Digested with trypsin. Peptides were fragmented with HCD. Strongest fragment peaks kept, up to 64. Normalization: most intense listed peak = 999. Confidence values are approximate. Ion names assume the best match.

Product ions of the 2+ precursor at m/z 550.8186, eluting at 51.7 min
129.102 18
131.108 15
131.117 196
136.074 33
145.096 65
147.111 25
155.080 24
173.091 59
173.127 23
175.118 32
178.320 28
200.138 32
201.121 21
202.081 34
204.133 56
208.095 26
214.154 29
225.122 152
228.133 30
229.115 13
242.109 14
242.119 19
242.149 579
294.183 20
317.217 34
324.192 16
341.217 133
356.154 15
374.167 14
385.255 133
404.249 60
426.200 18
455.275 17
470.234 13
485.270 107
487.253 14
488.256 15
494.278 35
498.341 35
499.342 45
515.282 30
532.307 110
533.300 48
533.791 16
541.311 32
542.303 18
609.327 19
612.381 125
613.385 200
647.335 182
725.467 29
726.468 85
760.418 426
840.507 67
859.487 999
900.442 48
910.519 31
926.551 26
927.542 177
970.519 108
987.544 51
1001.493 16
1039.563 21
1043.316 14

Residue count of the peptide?
10 residues in total.

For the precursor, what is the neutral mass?
In daltons, 1099.623, from (m/z − 1.00728) × 2.

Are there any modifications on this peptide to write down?
No modification to report.

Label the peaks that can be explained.
y1+ +K	147.111
y2+ +G	204.133
y3+ +L	317.217
y4+ +S	404.249
y5+ +Q	532.307
y6+ +D	647.335
y7+ +L	760.418
y8+ +V	859.487
y9+ +Q	987.544
y9++	494.278
b2+ +LQ	242.149
b3+ +V	341.217
y1-H2O+	129.102
y5-NH3+	515.282
y9-NH3+	970.519
y9-H2O++	485.270
b2-NH3+	225.122
b3-NH3+	324.192
a2+	214.154
precursor-NH3++	542.303
internal SL-CO	173.127
internal QV-CO	200.138
internal SL	201.121
internal QV	228.133

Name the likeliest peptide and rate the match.
1. LQVLDQSLGK (99%)
Looks chimeric with: ATSNINLPIR, 2+, precursor 549.82. Ions: b2+ 173.091, y1+ 175.118, b4+ 374.167, y3+ 385.255, b5+ 487.253, y4+ 498.341, y5+ 612.381, y6+ 725.467